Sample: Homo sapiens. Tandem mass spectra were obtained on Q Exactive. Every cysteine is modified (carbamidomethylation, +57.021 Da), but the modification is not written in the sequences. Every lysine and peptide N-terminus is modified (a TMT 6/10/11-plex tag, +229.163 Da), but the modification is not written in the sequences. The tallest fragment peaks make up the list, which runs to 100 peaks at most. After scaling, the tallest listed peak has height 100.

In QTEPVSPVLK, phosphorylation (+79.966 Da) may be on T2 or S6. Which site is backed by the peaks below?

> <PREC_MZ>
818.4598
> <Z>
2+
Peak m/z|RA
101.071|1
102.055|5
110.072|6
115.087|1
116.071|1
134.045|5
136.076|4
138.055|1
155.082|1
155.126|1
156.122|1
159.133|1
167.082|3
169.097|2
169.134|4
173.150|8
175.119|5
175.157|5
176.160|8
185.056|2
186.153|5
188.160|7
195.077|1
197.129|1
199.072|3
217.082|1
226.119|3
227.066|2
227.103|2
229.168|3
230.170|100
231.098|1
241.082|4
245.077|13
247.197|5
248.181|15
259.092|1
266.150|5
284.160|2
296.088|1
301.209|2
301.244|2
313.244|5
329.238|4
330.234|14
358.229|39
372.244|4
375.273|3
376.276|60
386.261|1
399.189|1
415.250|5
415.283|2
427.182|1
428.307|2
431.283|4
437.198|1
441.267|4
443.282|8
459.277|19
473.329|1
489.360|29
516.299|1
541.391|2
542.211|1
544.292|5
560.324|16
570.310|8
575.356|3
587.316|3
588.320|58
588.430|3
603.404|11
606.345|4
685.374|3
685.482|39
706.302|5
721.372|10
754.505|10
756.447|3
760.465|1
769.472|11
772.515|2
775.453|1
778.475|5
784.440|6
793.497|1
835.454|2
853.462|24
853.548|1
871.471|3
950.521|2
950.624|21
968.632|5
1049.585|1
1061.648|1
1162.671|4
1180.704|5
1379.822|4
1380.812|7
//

The modification lies on S6, hence QTEPVS(+79.97)PVLK. Fits S6, not T2: b2 at 459.277, b3 at 588.320 and b5 at 784.440.

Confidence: 99%
Peak labels:
101.071	imm Q
102.055	imm E
169.134	internal-PV-CO
197.129	internal-PV
227.103	internal-EP
230.170	tag ion
231.098	internal-TE
330.234	a1
358.229	b1
376.276	y1
431.283	a2
441.267	b2-H2O
459.277	b2
489.360	y2
560.324	a3
570.310	b3-H2O
588.320	b3
588.430	y3
685.374	b4
685.482	y4
754.505	y5-H3PO4
756.447	a5
769.472	precursor-H3PO4^2
784.440	b5
835.454	y5-NH3
853.462	b6-H3PO4
950.521	b7-H3PO4
950.624	y7-H3PO4
1049.585	b8-H3PO4
1162.671	b9-H3PO4
1180.704	y9-H3PO4